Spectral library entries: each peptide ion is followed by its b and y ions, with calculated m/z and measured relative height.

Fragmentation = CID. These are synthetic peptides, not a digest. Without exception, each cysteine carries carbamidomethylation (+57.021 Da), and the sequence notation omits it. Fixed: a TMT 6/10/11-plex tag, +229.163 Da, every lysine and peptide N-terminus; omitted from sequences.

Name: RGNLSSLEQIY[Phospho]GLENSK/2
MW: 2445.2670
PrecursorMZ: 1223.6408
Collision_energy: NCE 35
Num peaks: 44
376.276 170 y1
386.271 90 b1
443.293 30 b2
463.308 170 y2
557.336 140 b3
577.351 410 y3
616.810 10 y8++
664.380 40 b10++
670.420 210 b4
680.839 10 y9++
706.393 240 y4
745.360 20 y10++
757.452 130 b5
785.895 20 b11++
801.903 50 y11++
814.406 40 b12++
819.477 80 y5
844.484 130 b6
845.419 50 y12++
876.499 480 y6
888.935 30 y13++
935.469 40 b14++
945.477 30 y14++
957.568 340 b7
992.491 50 b15++
1002.498 30 y15++
1031.009 30 y16++
1036.007 80 b16++
1086.610 999 b8
1119.528 460 y7
1214.669 120 b9
1232.613 110 y8
1327.753 430 b10
1360.671 30 y9
1489.714 80 y10
1570.783 210 b11
1602.798 100 y11
1627.804 50 b12
1689.830 140 y12
1740.888 130 b13
1776.862 170 y13
1869.931 280 b14
1889.946 50 y14
1983.974 120 b15

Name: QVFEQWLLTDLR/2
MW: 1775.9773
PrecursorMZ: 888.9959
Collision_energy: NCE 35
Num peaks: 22
288.203 609 y2
358.229 250 b1
403.230 20 y3
457.297 200 b2
458.766 20 y7++
504.278 50 y4
604.366 140 b3
617.362 90 y5
730.446 100 y6
733.408 290 b4
861.467 310 b5
916.525 120 y7
1044.584 210 y8
1047.546 270 b6
1160.630 310 b7
1173.626 150 y9
1273.714 240 b8
1320.695 350 y10
1374.762 70 b9
1419.763 280 y11
1489.789 999 b10
1602.873 50 b11

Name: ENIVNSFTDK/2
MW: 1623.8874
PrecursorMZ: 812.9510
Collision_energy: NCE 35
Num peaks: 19
359.213 240 b1
376.276 999 y1
473.256 400 b2
491.303 120 y2
576.827 10 y8++
586.340 539 b3
592.350 230 y3
633.848 20 y9++
685.408 480 b4
739.419 210 y4
826.451 260 y5
886.483 170 b6
940.494 539 y6
1033.552 140 b7
1039.562 519 y7
1134.599 70 b8
1152.646 160 y8
1249.626 969 b9
1266.689 210 y9

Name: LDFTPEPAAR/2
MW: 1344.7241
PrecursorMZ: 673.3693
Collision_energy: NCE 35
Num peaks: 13
343.254 100 b1
414.246 799 y4
458.281 699 b2
605.350 160 b3
640.341 250 y6
706.397 350 b4
741.389 120 y7
803.450 20 b5
888.457 799 y8
932.493 999 b6
1003.484 270 y9
1100.583 70 b8
1171.620 120 b9

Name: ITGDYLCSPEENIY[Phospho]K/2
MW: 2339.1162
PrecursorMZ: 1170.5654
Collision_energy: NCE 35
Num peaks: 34
343.254 80 b1
376.276 460 y1
444.302 90 b2
501.323 50 b3
601.289 40 y7++
616.350 999 b4
619.305 260 y2
644.805 20 y8++
732.389 180 y3
779.414 370 b5
781.362 40 y10++
846.432 290 y4
862.894 50 y11++
892.498 490 b6
920.407 50 y12++
948.918 20 y13++
975.475 150 y5
999.442 729 y14++
1052.528 480 b7
1104.518 190 y6
1139.560 579 b8
1201.570 529 y7
1236.613 80 b9
1288.602 320 y8
1365.656 200 b10
1448.633 40 y9
1494.698 200 b11
1561.717 130 y10
1608.741 130 b12
1721.825 100 b13
1724.780 470 y11
1896.829 30 y13
1964.855 70 b14
1997.876 60 y14

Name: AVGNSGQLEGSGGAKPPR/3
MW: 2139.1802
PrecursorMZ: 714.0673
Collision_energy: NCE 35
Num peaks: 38
272.172 34 y2
301.207 202 b1
363.745 79 y4++
369.224 348 y3
399.263 56 y5++
400.276 202 b2
427.774 90 y6++
456.285 112 y7++
457.297 79 b3
499.801 112 y8++
528.312 999 y9++
571.340 225 b4
592.833 236 y10++
649.375 202 y11++
658.372 135 b5
726.482 90 y4
741.915 157 y13++
785.431 191 y14++
797.519 67 y5
842.452 79 y15++
843.452 449 b7
854.541 157 y6
870.963 483 y16++
886.489 965 b15++
911.562 191 y7
920.497 281 y17++
935.015 34 b16++
956.536 370 b8
983.542 225 b17++
998.594 101 y8
1055.616 270 y9
1085.579 281 b9
1142.600 45 b10
1184.658 112 y10
1229.632 34 b11
1286.654 45 b12
1297.743 56 y11
1414.712 22 b14

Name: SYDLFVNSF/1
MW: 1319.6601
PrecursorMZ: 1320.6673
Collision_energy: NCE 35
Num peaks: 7
480.266 40 b2
595.292 899 b3
708.377 490 b4
855.445 999 b5
954.513 889 b6
1068.556 579 b7
1155.588 390 b8

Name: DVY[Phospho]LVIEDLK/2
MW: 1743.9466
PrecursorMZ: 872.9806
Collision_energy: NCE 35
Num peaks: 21
345.197 260 b1
376.276 280 y1
444.266 140 b2
473.295 10 y6++
489.360 999 y2
529.837 70 y7++
604.387 280 y3
687.295 150 b3
700.886 10 y9++
733.429 380 y4
800.379 270 b4
846.513 440 y5
899.448 430 b5
945.582 200 y6
1012.532 320 b6
1058.666 140 y7
1141.574 240 b7
1256.601 799 b8
1301.696 130 y8
1369.685 130 b9
1400.764 180 y9